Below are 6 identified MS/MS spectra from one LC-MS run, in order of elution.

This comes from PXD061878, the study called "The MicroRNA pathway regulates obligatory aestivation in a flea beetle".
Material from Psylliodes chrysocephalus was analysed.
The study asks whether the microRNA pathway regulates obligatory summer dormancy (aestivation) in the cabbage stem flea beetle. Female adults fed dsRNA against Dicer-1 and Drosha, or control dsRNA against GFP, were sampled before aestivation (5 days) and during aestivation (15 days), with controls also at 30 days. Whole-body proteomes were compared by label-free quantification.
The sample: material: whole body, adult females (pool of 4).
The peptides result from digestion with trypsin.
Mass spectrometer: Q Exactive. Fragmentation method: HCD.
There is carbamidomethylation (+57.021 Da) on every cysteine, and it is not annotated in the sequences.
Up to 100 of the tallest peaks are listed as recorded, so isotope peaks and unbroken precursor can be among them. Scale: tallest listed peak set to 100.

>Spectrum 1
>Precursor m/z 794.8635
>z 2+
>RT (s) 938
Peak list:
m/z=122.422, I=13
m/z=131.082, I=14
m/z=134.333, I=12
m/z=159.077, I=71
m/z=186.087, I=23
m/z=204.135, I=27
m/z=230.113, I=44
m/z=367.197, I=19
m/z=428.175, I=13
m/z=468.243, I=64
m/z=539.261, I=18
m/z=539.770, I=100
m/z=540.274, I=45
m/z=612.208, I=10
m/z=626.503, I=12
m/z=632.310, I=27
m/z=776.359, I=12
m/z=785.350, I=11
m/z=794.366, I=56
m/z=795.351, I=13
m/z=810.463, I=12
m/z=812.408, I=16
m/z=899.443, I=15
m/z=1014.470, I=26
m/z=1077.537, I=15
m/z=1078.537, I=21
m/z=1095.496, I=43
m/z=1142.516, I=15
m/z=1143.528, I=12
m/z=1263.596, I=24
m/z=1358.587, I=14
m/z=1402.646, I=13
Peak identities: 204.135 -> y2, 367.197 -> y3, 468.243 -> y4, 812.408 -> y8, 899.443 -> y9, 1014.470 -> y10, 1142.516 -> y11, 1358.587 -> y13, 159.077 -> b2, 230.113 -> b3, 428.175 -> b5-H2O, 131.082 -> a2, 785.350 -> parent-H2O^2+, 1143.528 -> y11 13C
Candidate sequences:
* SAASEQDSGSTVTYGK picked at isotope +1 (0.99)

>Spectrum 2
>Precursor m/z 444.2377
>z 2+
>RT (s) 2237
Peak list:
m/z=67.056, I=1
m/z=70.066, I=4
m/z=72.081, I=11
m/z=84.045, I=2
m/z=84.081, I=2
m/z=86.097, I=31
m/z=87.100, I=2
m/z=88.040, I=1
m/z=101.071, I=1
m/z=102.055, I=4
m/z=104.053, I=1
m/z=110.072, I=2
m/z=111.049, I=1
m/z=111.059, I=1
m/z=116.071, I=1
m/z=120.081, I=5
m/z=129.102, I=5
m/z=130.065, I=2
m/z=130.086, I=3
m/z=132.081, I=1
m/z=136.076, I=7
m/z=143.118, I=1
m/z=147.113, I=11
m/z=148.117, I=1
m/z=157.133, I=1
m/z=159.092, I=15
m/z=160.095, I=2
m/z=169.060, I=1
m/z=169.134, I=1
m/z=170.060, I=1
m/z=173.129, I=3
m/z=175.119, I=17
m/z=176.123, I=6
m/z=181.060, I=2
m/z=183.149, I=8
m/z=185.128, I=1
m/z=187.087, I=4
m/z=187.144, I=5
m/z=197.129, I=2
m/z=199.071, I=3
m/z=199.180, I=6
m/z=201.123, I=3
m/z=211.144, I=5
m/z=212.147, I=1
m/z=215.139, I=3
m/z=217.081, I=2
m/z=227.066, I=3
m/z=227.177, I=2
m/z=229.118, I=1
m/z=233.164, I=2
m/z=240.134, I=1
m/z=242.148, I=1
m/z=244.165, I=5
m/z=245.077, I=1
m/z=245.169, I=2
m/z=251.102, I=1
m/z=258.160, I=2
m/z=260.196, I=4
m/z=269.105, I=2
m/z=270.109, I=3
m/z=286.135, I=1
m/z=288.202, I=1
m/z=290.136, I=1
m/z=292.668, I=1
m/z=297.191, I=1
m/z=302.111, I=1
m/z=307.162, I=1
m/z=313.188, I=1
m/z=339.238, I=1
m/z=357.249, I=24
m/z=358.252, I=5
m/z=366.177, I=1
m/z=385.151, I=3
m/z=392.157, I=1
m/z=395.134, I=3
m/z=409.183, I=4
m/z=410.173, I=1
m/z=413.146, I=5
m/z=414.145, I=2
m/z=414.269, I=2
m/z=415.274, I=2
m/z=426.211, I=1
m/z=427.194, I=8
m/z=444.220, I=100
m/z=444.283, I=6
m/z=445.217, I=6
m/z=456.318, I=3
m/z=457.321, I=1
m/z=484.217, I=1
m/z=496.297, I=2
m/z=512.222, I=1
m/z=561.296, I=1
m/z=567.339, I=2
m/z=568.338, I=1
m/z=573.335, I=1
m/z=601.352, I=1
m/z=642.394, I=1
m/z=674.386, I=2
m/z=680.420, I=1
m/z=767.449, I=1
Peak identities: 147.113 -> y1, 260.196 -> y2, 357.249 -> y3, 456.318 -> y4, 642.394 -> y5, 245.077 -> b2, 129.102 -> y1-H2O, 130.086 -> y1-NH3, 339.238 -> y3-H2O, 313.188 -> y5-NH3^2+, 227.066 -> b2-H2O, 413.146 -> b3-H2O, 102.055 -> a1, 217.081 -> a2, 169.134 -> int VP-CO, 183.149 -> int PI-CO, 197.129 -> int VP, 211.144 -> int PI, 302.111 -> int DW, 70.066 -> Imm-P, 72.081 -> Imm-V, 84.045 -> Imm-E-H2O, 84.081 -> Imm-K-NH3, 86.097 -> Imm-L/I, 88.040 -> Imm-D, 159.092 -> Imm-W, 87.100 -> Imm-L/I 13C, 148.117 -> y1 13C, 160.095 -> Imm-W 13C, 212.147 -> int PI 13C, 358.252 -> y3 13C, 414.145 -> b3-H2O 13C, 457.321 -> y4 13C
Candidate sequences:
* EDWVPIK picked at isotope +1 (0.99)

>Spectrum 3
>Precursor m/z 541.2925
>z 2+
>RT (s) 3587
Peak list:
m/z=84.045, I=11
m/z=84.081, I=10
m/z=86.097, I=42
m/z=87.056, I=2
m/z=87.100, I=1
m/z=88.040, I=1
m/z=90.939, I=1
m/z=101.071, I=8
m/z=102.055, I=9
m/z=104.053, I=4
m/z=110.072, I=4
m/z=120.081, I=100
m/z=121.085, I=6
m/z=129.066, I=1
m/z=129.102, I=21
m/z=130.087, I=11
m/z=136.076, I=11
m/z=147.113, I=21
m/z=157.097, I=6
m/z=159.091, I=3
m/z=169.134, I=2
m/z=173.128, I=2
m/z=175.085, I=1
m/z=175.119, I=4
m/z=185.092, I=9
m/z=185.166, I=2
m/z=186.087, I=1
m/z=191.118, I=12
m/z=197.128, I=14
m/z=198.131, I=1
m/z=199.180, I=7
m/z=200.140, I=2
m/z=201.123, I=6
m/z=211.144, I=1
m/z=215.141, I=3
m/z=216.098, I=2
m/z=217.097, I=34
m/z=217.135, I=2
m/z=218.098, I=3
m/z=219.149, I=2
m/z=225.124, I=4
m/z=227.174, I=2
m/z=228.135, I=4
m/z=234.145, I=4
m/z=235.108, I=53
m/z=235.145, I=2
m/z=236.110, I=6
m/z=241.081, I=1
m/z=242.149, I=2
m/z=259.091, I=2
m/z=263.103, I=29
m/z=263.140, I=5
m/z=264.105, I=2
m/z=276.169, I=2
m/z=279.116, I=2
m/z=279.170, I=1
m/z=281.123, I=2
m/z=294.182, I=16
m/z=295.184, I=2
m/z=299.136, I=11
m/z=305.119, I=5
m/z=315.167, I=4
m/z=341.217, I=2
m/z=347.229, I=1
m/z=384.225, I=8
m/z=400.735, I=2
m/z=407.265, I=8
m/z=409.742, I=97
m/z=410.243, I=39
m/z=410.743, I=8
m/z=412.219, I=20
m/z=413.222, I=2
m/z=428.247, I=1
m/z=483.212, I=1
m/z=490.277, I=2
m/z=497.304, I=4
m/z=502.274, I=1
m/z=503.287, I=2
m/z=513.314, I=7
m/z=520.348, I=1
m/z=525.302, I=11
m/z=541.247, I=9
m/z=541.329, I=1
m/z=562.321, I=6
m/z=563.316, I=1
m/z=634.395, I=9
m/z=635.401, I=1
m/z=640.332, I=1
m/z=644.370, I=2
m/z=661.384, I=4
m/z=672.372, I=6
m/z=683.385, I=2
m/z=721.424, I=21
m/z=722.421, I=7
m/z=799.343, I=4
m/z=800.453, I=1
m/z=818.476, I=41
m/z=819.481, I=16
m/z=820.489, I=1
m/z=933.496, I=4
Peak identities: 147.113 -> y1, 294.182 -> y2, 407.265 -> y3, 520.348 -> y4, 634.395 -> y5, 721.424 -> y6, 818.476 -> y7, 409.742 -> y7^2+, 933.496 -> y8, 263.103 -> b2, 129.102 -> y1-H2O, 130.087 -> y1-NH3, 276.169 -> y2-H2O, 400.735 -> y7-H2O^2+, 235.108 -> a2, 157.097 -> int PS-CO, 185.092 -> int PS, 199.180 -> int IL-CO, 200.140 -> int NI-CO, 227.174 -> int IL, 228.135 -> int NI, 281.123 -> int PSN-H2O, 299.136 -> int PSN, 315.167 -> int SNI, 341.217 -> int NIL, 412.219 -> int PSNI, 428.247 -> int SNIL, 525.302 -> int PSNIL, 672.372 -> int PSNILF, 84.081 -> Imm-K-NH3, 86.097 -> Imm-L/I, 87.056 -> Imm-N, 88.040 -> Imm-D, 120.081 -> Imm-F, 87.100 -> Imm-L/I 13C, 121.085 -> Imm-F 13C, 236.110 -> a2 13C, 264.105 -> b2 13C, 295.184 -> y2 13C, 410.243 -> y7^2+ 13C, 410.743 -> y7^2+ 13C2, 413.222 -> int PSNI 13C, 635.401 -> y5 13C, 722.421 -> y6 13C, 819.481 -> y7 13C, 820.489 -> y7 13C2
Candidate sequences:
* FDPSNILFK picked at isotope +1 (0.99)

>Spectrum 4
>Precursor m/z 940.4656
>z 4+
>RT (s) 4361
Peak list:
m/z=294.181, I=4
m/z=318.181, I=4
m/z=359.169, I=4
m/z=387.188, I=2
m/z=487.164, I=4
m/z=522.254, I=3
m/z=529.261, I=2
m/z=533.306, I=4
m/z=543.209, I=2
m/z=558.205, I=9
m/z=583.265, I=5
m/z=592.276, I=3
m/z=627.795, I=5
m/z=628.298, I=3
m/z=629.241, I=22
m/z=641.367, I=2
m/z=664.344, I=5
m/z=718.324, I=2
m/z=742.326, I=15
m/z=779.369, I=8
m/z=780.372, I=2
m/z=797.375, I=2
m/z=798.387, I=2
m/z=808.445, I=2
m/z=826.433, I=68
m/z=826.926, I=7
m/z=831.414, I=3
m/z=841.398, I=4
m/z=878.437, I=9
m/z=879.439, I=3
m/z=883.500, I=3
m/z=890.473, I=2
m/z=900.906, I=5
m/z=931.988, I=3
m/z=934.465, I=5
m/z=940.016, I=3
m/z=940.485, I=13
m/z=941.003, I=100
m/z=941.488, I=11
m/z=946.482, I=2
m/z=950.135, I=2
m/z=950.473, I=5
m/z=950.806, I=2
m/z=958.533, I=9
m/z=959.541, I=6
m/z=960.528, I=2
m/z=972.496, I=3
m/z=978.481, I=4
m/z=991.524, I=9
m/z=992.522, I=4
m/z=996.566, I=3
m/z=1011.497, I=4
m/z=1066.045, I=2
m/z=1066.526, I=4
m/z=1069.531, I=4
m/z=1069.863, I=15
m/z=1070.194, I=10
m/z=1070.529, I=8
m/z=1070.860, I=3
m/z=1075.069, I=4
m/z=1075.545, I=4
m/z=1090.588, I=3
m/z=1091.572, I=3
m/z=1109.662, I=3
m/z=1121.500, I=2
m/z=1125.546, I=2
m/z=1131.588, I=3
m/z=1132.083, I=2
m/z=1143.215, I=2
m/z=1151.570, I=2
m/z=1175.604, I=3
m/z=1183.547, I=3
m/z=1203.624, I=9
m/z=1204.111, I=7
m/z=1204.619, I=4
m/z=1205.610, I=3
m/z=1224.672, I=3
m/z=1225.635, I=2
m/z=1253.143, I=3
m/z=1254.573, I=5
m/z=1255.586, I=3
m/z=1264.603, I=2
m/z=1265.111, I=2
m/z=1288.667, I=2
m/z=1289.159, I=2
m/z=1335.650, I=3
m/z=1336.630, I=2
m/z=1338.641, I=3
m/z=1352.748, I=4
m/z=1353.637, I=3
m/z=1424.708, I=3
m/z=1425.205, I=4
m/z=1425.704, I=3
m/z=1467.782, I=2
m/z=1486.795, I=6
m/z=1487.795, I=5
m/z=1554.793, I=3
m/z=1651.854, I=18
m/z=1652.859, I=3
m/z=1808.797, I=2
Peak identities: 664.344 -> y5, 779.369 -> y6, 878.437 -> y7, 991.524 -> y8, 1090.588 -> y9, 1486.795 -> y13, 946.482 -> y16^2+, 1075.069 -> y18^2+, 1131.588 -> y19^2+, 1203.624 -> y21^2+, 1253.143 -> y22^2+, 1288.667 -> y23^2+, 1183.547 -> b11, 592.276 -> b11^2+, 1254.573 -> b12, 627.795 -> b12^2+, 1353.637 -> b13, 934.465 -> b18^2+, 1066.045 -> y18-H2O^2+, 1066.526 -> y18-NH3^2+, 583.265 -> b11-H2O^2+, 1335.650 -> b13-H2O, 628.298 -> b12^2+ 13C, 780.372 -> y6 13C, 879.439 -> y7 13C, 992.522 -> y8 13C, 1132.083 -> y19^2+ 13C, 1255.586 -> b12 13C, 1289.159 -> y23^2+ 13C, 1487.795 -> y13 13C
Candidate sequences:
* EEGCTHIIATAAVGSLQENYKPGELVLVDNFIDR (0.90)

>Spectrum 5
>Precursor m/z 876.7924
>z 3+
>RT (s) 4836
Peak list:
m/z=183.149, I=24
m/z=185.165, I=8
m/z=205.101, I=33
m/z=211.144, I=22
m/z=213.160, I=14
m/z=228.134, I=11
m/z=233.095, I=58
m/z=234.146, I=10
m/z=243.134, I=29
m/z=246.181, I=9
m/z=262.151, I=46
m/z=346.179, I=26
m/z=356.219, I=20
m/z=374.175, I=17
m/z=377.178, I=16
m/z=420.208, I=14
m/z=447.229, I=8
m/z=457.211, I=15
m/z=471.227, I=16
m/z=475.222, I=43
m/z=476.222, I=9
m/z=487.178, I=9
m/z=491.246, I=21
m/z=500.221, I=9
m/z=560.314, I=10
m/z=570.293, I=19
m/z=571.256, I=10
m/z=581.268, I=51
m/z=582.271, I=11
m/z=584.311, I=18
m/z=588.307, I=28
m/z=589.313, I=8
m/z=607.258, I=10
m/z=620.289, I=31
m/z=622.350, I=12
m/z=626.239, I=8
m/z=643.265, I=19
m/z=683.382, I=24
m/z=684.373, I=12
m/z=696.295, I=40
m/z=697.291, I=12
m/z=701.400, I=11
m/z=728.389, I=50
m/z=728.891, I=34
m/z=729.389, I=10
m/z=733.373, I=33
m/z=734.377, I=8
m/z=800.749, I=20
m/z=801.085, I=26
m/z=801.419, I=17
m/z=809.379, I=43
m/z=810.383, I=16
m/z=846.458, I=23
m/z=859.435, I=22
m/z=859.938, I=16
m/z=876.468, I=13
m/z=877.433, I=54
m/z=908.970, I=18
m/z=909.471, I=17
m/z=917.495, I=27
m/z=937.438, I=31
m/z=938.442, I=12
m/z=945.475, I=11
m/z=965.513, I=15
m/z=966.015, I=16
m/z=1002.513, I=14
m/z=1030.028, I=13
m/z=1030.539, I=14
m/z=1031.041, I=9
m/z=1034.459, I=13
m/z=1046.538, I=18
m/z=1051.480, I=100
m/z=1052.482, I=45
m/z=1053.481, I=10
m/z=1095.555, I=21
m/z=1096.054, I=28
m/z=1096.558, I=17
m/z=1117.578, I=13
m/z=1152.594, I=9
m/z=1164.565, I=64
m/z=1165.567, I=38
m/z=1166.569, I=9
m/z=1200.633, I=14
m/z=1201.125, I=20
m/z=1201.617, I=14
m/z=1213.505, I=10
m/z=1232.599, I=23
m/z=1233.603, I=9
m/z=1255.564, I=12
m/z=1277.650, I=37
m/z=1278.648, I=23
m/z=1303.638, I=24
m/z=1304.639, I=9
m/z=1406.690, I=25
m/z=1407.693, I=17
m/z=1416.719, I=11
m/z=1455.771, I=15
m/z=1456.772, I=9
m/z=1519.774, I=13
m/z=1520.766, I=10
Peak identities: 246.181 -> y2, 1002.513 -> y10, 622.350 -> y12^2+, 1455.771 -> y14, 728.389 -> y14^2+, 859.435 -> y16^2+, 908.970 -> y17^2+, 965.513 -> y18^2+, 1030.028 -> y19^2+, 1095.555 -> y20^2+, 1200.633 -> y22^2+, 800.749 -> y22^3+, 228.134 -> b3, 728.891 -> y14^2+ 13C, 729.389 -> y14^2+ 13C2, 801.085 -> y22^3+ 13C, 801.419 -> y22^3+ 13C2, 859.938 -> y16^2+ 13C, 909.471 -> y17^2+ 13C, 966.015 -> y18^2+ 13C, 1030.539 -> y19^2+ 13C, 1031.041 -> y19^2+ 13C2, 1096.054 -> y20^2+ 13C, 1096.558 -> y20^2+ 13C2, 1201.125 -> y22^2+ 13C, 1201.617 -> y22^2+ 13C2, 1456.772 -> y14 13C
Candidate sequences:
* AGVPLMELVFDPDLKDGEEAAALVK picked at isotope +1 (0.99)

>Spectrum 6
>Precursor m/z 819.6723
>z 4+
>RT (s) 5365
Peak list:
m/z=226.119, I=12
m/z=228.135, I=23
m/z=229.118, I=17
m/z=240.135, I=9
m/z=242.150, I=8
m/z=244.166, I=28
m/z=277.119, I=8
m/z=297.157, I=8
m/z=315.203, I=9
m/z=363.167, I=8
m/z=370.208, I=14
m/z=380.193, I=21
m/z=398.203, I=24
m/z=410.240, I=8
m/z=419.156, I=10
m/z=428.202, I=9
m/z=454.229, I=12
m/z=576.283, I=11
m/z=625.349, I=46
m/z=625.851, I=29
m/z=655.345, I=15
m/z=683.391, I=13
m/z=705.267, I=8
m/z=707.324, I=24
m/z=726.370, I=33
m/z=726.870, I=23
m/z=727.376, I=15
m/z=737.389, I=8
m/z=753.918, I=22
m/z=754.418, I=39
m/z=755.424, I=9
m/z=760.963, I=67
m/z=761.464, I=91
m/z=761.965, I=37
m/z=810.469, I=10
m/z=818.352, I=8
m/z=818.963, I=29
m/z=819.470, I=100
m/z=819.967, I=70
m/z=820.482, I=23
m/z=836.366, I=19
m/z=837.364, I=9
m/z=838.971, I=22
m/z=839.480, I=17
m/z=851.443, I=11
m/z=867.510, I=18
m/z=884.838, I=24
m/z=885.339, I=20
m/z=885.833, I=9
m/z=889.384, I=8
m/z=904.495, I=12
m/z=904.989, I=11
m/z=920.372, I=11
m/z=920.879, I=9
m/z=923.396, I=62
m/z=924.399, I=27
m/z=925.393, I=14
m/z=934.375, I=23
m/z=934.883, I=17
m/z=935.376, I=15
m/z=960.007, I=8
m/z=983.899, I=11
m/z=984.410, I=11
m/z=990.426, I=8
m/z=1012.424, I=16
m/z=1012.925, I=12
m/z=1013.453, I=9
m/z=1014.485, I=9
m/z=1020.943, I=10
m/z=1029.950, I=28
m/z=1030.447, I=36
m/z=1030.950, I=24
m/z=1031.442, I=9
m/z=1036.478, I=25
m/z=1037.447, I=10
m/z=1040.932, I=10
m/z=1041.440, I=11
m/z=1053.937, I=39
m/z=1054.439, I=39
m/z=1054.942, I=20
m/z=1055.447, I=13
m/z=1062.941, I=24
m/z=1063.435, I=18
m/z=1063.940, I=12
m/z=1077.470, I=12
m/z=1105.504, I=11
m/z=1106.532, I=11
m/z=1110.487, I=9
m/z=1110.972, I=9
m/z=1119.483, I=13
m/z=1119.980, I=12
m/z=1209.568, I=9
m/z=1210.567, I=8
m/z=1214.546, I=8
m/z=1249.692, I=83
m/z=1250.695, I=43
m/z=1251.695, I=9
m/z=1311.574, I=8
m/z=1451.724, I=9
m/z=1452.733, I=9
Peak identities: 683.391 -> y6, 867.510 -> y8, 1249.692 -> y12, 625.349 -> y12^2+, 753.918 -> y15^2+, 810.469 -> y16^2+, 838.971 -> y17^2+, 904.495 -> y18^2+, 228.135 -> b2, 655.345 -> b6, 754.418 -> b7, 960.007 -> y19-NH3^2+, 737.389 -> b7-NH3, 1209.568 -> b12-H2O, 1451.724 -> b14-NH3, 625.851 -> y12^2+ 13C, 755.424 -> b7 13C, 839.480 -> y17^2+ 13C, 904.989 -> y18^2+ 13C, 1210.567 -> b12-H2O 13C, 1250.695 -> y12 13C, 1251.695 -> y12 13C2, 1452.733 -> b14-NH3 13C
Candidate sequences:
* NIAENLVEDGATLQMGIGSIPDAVLAALTNHK (0.90)